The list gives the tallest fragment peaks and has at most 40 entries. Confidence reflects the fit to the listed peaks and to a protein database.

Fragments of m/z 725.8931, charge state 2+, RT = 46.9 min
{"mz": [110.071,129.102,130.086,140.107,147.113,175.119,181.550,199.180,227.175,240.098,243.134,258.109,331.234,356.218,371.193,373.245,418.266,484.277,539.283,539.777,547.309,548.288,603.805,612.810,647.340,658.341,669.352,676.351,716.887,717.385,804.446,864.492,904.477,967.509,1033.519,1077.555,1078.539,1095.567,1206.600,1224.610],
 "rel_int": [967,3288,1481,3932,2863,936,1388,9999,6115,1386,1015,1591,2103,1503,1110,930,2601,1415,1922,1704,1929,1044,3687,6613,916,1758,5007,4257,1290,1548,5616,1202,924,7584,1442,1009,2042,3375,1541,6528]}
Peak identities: y1 147.11 | y2 331.23 | y3 418.27 | y4 547.31 | y5 676.35 | y6 804.45 | y7 967.51 | y8 1095.57 | y8++ 548.29 | y9 1224.61 | y9++ 612.81 | y10++ 669.35 | b2 227.18 | b3 356.22 | b4 484.28 | b5 647.34 | b7 904.48 | b8 1033.52 | y1-H2O 129.10 | y1-NH3 130.09 | y5-H2O 658.34 | y8-H2O 1077.56 | y8-NH3 1078.54 | y8-H2O++ 539.28 | y8-NH3++ 539.78 | y9-H2O 1206.60 | y9-H2O++ 603.81 | a2 199.18 | p-H2O++ 716.89 | p-NH3++ 717.39 | int. EQ-H2O 240.10 | int. LE 243.13 | int. EQ 258.11 | int. LEQ 371.19
Peptide call: LLEQYKEESK[Propionyl]K
Certainty: fairly high, 90%
Not ruled out: none close
Calculated monoisotopic mass: 1449.7715 Da
Mass error: +0.1 ppm
Share of listed intensity explained: 91%
Bond coverage: 10 of 10
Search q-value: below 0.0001
Organism: Homo sapiens
Observed mass: 1449.772 Da
Order not fixed by the main ion series: none

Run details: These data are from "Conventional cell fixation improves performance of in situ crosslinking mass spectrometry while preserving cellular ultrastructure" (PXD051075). The study covers Escherichia coli and Homo sapiens. The sample: strain: A549; material: cells; treatment: 4% formaldehyde fixation; dose: 1 mM labeling reagent; time: 30 min labeling; medium: Ham's F-12K with 10% FBS. The protease used was trypsin. Acquired on Orbitrap Eclipse with HCD.